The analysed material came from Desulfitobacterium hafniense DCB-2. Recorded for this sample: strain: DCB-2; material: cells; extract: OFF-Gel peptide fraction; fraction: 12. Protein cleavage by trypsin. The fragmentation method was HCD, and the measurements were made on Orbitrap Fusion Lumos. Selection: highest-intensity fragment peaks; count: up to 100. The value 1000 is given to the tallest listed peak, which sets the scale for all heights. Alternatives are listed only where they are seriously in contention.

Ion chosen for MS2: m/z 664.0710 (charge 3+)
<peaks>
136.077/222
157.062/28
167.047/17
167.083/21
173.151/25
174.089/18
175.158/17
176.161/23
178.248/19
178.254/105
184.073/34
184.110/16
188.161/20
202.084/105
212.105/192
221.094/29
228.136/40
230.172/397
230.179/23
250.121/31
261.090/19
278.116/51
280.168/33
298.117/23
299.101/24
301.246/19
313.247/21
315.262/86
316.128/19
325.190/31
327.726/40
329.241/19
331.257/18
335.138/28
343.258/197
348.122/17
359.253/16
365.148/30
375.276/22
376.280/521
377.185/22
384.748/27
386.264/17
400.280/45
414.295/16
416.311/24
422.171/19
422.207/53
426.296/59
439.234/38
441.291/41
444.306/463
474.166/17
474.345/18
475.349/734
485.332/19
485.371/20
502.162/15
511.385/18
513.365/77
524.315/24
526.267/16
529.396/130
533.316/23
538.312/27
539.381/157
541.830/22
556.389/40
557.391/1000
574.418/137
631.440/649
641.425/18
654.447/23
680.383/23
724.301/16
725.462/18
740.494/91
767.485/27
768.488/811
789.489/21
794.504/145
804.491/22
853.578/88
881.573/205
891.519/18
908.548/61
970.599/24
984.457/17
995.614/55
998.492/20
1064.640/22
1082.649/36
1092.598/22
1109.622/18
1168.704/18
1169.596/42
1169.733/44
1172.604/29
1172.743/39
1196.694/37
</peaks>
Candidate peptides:
* [TMT6plex]-ITLPNLNSNYGVVK[TMT6plex], 99%
Mods: a TMT 6/10/11-plex tag on the N-terminus and a TMT 6/10/11-plex tag on K14
Formula: C85[13C]8H154N20[15N]2O25
Calculated monoisotopic mass: 1989.1665 Da
Intensity explained: 83%
Protein match: Putative transcriptional regulator (Dhaf_4703, B8FXU7)
Species: Desulfitobacterium hafniense
Fragment annotation: 136.077 = imm(Y), 174.089 = int(NS-CO), 184.073 = int(NS-H2O), 184.110 = int(PN-CO), 202.084 = int(NS), 212.105 = int(PN), 221.094 = int(YG), 228.136 = int(NL), 230.172 = intact tag, 250.121 = int(NY-CO), 278.116 = int(NY), 298.117 = int(NSN-H2O), 315.262 = a1, 316.128 = int(NSN), 325.190 = int(LPN), 335.138 = int(NYG), 343.258 = b1, 359.253 = y1-NH3, 365.148 = int(SNY), 376.280 = y1, 416.311 = a2, 422.171 = int(SNYG), 426.296 = b2-H2O, 439.234 = int(PNLN), 444.306 = b2, 475.349 = y2, 526.267 = int(PNLNS), 529.396 = a3, 539.381 = b3-H2O, 557.391 = b3, 574.418 = y3, 631.440 = y4, 654.447 = b4, 740.494 = a5, 768.488 = b5, 794.504 = y5, 853.578 = a6, 881.573 = b6, 891.519 = y6-NH3, 908.548 = y6, 995.614 = b7, 1064.640 = b8-H2O, 1082.649 = b8, 1092.598 = y8-NH3, 1109.622 = y8, 1168.704 = a9, 1196.694 = b9